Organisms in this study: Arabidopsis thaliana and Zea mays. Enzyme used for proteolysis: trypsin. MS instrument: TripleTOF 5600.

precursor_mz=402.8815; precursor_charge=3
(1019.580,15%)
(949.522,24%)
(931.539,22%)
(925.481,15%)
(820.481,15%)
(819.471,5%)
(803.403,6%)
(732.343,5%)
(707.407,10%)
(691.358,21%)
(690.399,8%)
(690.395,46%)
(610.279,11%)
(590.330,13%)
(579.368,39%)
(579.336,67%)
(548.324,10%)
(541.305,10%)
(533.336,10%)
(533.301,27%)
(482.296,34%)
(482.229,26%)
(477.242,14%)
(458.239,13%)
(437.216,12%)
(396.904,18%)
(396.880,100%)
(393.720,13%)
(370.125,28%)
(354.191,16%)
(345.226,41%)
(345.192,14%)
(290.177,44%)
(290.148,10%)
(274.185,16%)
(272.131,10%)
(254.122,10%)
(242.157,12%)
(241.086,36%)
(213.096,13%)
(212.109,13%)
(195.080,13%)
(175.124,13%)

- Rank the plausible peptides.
  QEELQPHAVR
Probability: 99%

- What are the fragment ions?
  175.124 [y1], 241.086 [b2-NH3], 274.185 [y2], 290.177 [y5^2+], 345.226 [y3], 354.191 [y6^2+], 370.125 [b3-NH3], 396.880 [prec-H2O^3+], 482.229 [b4-H2O], 482.296 [y4], 579.336 [y5], 610.279 [b5-H2O], 690.395 [y6-NH3], 707.407 [y6], 820.481 [y7], 931.539 [y8-H2O], 949.522 [y8]

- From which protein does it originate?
  Permease I (ZEAMMB73_Zm00001d034678, A0A1D6LA19, Zea mays), residues 8 to 17 (not unique: other genes encoding it, 10).